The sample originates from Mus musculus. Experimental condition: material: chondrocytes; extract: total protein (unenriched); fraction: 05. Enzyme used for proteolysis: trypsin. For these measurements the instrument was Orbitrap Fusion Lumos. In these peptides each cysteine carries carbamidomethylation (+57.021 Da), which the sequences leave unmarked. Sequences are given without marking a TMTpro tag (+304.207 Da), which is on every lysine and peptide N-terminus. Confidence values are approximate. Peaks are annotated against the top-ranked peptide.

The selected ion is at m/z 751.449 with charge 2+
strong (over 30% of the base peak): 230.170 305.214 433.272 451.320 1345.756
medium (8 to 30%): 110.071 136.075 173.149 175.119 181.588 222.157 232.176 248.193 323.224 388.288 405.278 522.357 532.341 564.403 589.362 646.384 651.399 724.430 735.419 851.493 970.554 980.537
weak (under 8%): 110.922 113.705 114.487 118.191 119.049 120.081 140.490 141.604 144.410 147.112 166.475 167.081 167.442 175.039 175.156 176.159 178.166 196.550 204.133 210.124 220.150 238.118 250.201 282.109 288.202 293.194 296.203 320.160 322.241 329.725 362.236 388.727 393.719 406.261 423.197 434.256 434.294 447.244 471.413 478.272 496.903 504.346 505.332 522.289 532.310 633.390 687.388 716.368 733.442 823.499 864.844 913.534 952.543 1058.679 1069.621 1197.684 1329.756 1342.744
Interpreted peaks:
imm Y 136.075
cleaved tag 305.214
int VGY 320.160
a1 405.278
b1 433.272
y1-NH3 434.294
y1 451.320
a2 504.346
y2-NH3 505.332
y2 522.357
b2 532.341
b3 589.362
y3-H2O 633.390
y3 651.399
y4-NH3 733.442
a5 823.499
b5 851.493
y5 913.534
y6-H2O 952.543
y6 970.554
b6 980.537
y7 1069.621
Putative peptide: QVGYVEAK
Confidence: 99%
Molecular formula: C56[13C]14H114N12[15N]4O19
Theoretical neutral mass: 1500.8797 Da
Cleavages seen: 6 of 7
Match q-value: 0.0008
Protein match: Lysyl oxidase homolog 2 (Loxl2, P58022)
Protein positions: 102-109
Species: Mus musculus
Residues the ladder does not order: Y4-V5